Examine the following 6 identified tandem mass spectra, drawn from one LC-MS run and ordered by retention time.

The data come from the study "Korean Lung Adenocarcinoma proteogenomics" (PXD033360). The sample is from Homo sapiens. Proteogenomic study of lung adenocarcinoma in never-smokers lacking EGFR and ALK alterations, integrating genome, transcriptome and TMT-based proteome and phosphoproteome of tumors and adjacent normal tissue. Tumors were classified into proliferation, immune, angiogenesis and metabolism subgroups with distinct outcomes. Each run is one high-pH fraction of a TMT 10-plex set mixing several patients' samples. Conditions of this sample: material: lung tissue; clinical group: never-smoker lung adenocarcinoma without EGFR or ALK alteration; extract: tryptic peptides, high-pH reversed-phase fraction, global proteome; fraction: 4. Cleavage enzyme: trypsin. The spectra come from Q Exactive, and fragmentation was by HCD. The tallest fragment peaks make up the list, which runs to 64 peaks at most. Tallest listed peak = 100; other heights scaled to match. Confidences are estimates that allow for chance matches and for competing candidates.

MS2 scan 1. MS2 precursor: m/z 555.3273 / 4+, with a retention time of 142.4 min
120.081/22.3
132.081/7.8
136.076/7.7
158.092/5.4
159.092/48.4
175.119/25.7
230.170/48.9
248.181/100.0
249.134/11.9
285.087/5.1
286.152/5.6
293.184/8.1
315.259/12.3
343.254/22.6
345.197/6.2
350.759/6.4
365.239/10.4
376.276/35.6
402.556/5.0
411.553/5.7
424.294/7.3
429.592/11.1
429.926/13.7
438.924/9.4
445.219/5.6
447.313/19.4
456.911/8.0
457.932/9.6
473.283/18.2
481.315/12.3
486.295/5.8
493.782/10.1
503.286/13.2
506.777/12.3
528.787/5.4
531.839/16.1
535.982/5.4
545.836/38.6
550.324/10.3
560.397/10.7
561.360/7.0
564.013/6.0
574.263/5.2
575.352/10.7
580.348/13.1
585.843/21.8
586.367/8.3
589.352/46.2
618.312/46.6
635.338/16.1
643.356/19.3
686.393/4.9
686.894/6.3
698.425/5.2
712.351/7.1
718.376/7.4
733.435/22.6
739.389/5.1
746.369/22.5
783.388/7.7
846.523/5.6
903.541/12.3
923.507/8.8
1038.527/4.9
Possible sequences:
#1 [TMT6plex]-K[TMT6plex]LFNESHGIFLGLQR with an M+1 precursor (secure, 99%)
Modified residues: a TMT 6/10/11-plex tag on the N-terminus and a TMT 6/10/11-plex tag on K1
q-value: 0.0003
Source protein: Nuclear pore complex protein Nup85 (NUP85, Q9BW27)
Taxon: Homo sapiens
Measured neutral mass: 2217.280 Da (M+1 peak)
Ions assigned:
mz,ion
120.081,imm F
158.092,y1-NH3
175.119,y1
230.170,intact tag
286.152,y2-NH3
350.759,b2²⁺
424.294,b3²⁺
438.924,b7³⁺
457.932,b8³⁺
473.283,y4
481.315,b4²⁺
545.836,b5²⁺
580.348,b6-H2O²⁺
586.367,y5
589.352,b6²⁺
686.393,b8²⁺
686.894,b8²⁺ iso1
733.435,y6
846.523,y7
903.541,y8

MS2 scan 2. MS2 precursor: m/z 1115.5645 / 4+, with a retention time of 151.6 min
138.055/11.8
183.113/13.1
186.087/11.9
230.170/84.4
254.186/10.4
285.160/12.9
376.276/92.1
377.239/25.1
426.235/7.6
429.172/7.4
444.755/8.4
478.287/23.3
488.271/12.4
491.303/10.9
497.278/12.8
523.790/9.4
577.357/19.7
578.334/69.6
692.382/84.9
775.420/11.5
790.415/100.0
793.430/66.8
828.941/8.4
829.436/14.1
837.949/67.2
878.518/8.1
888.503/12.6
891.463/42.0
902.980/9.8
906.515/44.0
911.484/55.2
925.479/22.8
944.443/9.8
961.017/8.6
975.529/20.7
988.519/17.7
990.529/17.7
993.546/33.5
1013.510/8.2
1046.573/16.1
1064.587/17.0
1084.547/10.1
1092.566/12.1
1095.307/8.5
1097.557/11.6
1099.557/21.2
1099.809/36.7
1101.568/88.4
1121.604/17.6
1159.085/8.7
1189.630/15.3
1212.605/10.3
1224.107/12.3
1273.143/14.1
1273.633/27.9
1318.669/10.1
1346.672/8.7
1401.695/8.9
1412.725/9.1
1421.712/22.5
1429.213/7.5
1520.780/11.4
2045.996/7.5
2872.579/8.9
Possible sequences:
#1 [TMT6plex]-FTVDTISAGQGDVM[Oxidation]VFVEDPEGNK[TMT6plex]EEAQVTPDSDK[TMT6plex] with an M+1 precursor (secure, 99%)
Modified residues: a TMT 6/10/11-plex tag on the N-terminus, oxidation on M14, a TMT 6/10/11-plex tag on K24 and a TMT 6/10/11-plex tag on K35
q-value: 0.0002
Source protein: Filamin-B (FLNB, O75369)
Taxon: Homo sapiens
Measured neutral mass: 4458.229 Da (M+1 peak)
Ions assigned:
mz,ion
186.087,int GQ
230.170,intact tag
376.276,y1
377.239,b1
426.235,int QVTP
478.287,b2
491.303,y2
577.357,b3
578.334,y3
692.382,b4
775.420,b5-H2O
790.415,y5
793.430,b5
878.518,a6
888.503,b6-H2O
891.463,y6
906.515,b6
975.529,b7-H2O
988.519,y14²⁺
990.529,y7
993.546,b7
1046.573,b8-H2O
1064.587,b8
1092.566,y16-H2O²⁺
1101.568,y16²⁺
1121.604,b9
1159.085,y17²⁺
1189.630,y9
1273.143,y19²⁺
1273.633,y19²⁺ iso1
1318.669,y10
1346.672,y20²⁺
1421.712,b12
1520.780,b13

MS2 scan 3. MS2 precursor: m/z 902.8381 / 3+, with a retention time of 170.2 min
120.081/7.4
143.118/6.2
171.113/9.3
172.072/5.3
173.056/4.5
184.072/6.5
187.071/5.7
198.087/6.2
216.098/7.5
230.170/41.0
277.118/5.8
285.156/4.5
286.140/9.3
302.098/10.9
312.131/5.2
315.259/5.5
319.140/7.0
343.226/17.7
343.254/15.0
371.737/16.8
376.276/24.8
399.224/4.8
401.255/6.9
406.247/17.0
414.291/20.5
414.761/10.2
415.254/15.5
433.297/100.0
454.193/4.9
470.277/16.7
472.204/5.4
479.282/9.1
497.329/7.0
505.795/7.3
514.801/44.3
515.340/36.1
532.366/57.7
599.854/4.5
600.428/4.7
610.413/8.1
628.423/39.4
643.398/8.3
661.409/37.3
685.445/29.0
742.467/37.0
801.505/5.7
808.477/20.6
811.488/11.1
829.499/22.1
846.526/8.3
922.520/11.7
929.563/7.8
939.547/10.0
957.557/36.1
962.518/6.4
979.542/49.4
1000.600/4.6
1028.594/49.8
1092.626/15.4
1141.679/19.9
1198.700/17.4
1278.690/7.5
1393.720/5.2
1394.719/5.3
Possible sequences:
#1 [TMT6plex]-LATLGGSQALGLDGEIGNFEVGK[TMT6plex] with an M+2 precursor (secure, 99%)
Modified residues: a TMT 6/10/11-plex tag on the N-terminus and a TMT 6/10/11-plex tag on K23
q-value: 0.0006
Source protein: Guanine deaminase (GDA, Q9Y2T3)
Taxon: Homo sapiens
Measured neutral mass: 2705.492 Da (M+2 peak)
Ions assigned:
mz,ion
120.081,imm F
143.118,int LG-CO
171.113,int LG
172.072,int GN
173.056,int DG
187.071,int GE
198.087,int SQ-H2O
216.098,int SQ
230.170,intact tag
277.118,int FE
285.156,int IGN
286.140,int GLD
302.098,int DGE
315.259,a1
319.140,int GNF
343.254,b1
376.276,y1
399.224,int LGLD
414.291,b2
433.297,y2
497.329,b3-H2O
515.340,b3
532.366,y3
600.428,a4
610.413,b4-H2O
628.423,b4
643.398,y4-H2O
661.409,y4
685.445,b5
742.467,b6
801.505,a7
808.477,y5
811.488,b7-H2O
829.499,b7
922.520,y6
929.563,a8
939.547,b8-H2O
957.557,b8
962.518,y7-NH3
979.542,y7
1000.600,a9
1028.594,b9
1092.626,y8
1141.679,b10
1198.700,b11
1278.690,y10
1393.720,y11
1394.719,y11 iso1

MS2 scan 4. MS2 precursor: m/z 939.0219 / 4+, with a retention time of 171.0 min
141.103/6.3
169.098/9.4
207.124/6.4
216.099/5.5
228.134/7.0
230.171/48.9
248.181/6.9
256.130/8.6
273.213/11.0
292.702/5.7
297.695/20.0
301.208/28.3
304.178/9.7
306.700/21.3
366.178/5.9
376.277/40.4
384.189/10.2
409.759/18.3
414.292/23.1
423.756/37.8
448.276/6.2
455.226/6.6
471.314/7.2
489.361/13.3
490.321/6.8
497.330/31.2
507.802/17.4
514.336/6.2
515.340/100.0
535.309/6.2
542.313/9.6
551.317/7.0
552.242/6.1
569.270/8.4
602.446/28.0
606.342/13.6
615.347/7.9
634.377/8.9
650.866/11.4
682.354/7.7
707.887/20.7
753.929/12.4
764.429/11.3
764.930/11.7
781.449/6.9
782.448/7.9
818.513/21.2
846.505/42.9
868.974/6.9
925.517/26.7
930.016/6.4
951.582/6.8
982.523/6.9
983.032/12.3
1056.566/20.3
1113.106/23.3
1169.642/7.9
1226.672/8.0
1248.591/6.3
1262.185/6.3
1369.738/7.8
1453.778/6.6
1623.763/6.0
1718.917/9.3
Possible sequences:
#1 [TMT6plex]-AITPPHPASQANIIFDITEGNLRDSFDIIK[TMT6plex] with an M+1 precursor (probable, 90%)
Modified residues: a TMT 6/10/11-plex tag on the N-terminus and a TMT 6/10/11-plex tag on K30
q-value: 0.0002
Source protein: Fibulin-1 (FBLN1, P23142)
Taxon: Homo sapiens
Measured neutral mass: 3752.058 Da (M+1 peak)
Ions assigned:
mz,ion
141.103,int PA-CO
169.098,int PA
216.099,int SQ
228.134,int NI
230.171,intact tag
256.130,int PAS
273.213,a1
301.208,b1
376.277,y1
384.189,int PASQ
414.292,b2
423.756,b6²⁺
455.226,int PASQA
489.361,y2
497.330,b3-H2O
507.802,b8²⁺
515.340,b3
542.313,b9-H2O²⁺
551.317,b9²⁺
569.270,int PASQAN
602.446,y3
606.342,b10-H2O²⁺
615.347,b10²⁺
650.866,b11²⁺
707.887,b12²⁺
753.929,y11²⁺
764.429,b13²⁺
764.930,b13²⁺ iso1
818.513,a6
846.505,b6
868.974,y13²⁺
925.517,y14²⁺
951.582,y6
983.032,y15²⁺
1056.566,y16²⁺
1113.106,y17²⁺
1169.642,y18²⁺
1226.672,y19²⁺
1262.185,y20²⁺
1369.738,y22²⁺
1453.778,y24²⁺
1718.917,y13-H2O

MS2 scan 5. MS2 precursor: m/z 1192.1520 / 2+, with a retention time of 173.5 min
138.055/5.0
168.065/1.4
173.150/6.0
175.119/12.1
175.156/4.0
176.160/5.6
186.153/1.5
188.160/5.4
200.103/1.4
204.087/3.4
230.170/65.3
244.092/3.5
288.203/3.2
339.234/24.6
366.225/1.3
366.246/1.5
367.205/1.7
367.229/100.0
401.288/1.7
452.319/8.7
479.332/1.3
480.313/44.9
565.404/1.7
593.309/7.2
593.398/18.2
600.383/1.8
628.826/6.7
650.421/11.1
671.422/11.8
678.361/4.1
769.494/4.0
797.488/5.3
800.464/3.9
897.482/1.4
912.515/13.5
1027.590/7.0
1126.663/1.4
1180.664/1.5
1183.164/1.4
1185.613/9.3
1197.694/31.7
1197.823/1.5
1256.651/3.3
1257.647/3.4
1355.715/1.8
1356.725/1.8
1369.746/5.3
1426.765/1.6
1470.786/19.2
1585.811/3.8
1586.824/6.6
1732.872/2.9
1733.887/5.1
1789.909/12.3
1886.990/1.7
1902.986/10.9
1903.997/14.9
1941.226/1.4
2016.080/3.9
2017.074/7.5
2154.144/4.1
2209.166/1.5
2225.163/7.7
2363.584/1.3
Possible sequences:
#1 [TMT6plex]-HILGFDTGDAVLNEAAQILR with an M+1 precursor (secure, 99%)
Modified residues: a TMT 6/10/11-plex tag on the N-terminus
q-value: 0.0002
Source protein: RNA transcription, translation and transport factor protein (RTRAF, Q9Y224)
Taxon: Homo sapiens
Measured neutral mass: 2382.289 Da (M+1 peak)
Ions assigned:
mz,ion
175.119,y1
200.103,int AQ
230.170,intact tag
244.092,int NE
288.203,y2
339.234,a1
367.229,b1
401.288,y3
452.319,a2
480.313,b2
565.404,a3
593.398,b3
600.383,y5
628.826,b10²⁺
650.421,b4
671.422,y6
678.361,b11²⁺
769.494,a5
797.488,b5
800.464,y7
897.482,y8-NH3
912.515,b6
1027.590,y9
1126.663,y10
1180.664,y11-NH3
1185.613,b9
1197.694,y11
1256.651,b10
1257.647,b10 iso1
1355.715,b11
1356.725,b11 iso1
1369.746,y13
1470.786,y14
1585.811,y15
1586.824,y15 iso1
1732.872,y16
1733.887,y16 iso1
1789.909,y17
1902.986,y18
1903.997,y18 iso1
2016.080,y19
2017.074,y19 iso1

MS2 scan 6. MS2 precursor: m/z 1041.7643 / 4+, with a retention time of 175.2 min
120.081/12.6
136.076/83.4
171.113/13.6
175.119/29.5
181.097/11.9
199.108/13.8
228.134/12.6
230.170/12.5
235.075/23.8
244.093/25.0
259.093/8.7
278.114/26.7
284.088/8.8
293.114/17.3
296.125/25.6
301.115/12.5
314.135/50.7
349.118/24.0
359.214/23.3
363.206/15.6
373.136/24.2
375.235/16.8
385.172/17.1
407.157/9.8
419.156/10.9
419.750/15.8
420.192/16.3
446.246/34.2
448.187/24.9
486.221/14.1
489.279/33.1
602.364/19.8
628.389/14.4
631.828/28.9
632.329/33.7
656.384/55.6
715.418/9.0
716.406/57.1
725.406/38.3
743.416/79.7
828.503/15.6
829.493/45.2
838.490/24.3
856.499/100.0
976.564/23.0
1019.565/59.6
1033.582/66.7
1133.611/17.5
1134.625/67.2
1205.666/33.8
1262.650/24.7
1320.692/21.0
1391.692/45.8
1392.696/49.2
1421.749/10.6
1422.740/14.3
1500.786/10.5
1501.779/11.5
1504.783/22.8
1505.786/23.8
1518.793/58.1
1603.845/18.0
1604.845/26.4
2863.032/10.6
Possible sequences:
#1 [TMT6plex]-ESPLSLYNEELVSM[Oxidation]NVQGDYEPTDATGFININSLR with an M+3 precursor (probable, 95%)
Modified residues: a TMT 6/10/11-plex tag on the N-terminus and oxidation on M14
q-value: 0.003
Source protein: Argininosuccinate synthase (ASS1, P00966)
Taxon: Homo sapiens
Measured neutral mass: 4163.028 Da (M+3 peak)
Ions assigned:
mz,ion
120.081,imm F
136.076,imm Y
171.113,int PT-CO
175.119,y1
181.097,int PT-H2O
199.108,int PT
228.134,int VQ
230.170,intact tag
235.075,int SM[Oxidation]
244.093,int NE
259.093,int EE
278.114,int YN
293.114,int YE
296.125,int PTD-H2O
301.115,int QGD
314.135,int PTD
349.118,int SM[Oxidation]N
359.214,b1
373.136,int NEE
375.235,y3
385.172,int PTDA
407.157,int YNE
446.246,b2
448.187,int VSM[Oxidation]N
486.221,int NEEL
489.279,y4
602.364,y5
628.389,a4
656.384,b4
715.418,a5
716.406,y6
725.406,b5-H2O
743.416,b5
828.503,a6
829.493,y7
838.490,b6-H2O
856.499,b6
976.564,y8
1019.565,b7
1033.582,y9
1133.611,b8
1134.625,y10
1205.666,y11
1262.650,b9
1320.692,y12
1391.692,b10
1392.696,b10 iso1
1421.749,y13
1422.740,y13 iso1
1500.786,y14-H2O
1501.779,y14-NH3
1504.783,b11
1505.786,b11 iso1
1518.793,y14
1603.845,b12
1604.845,b12 iso1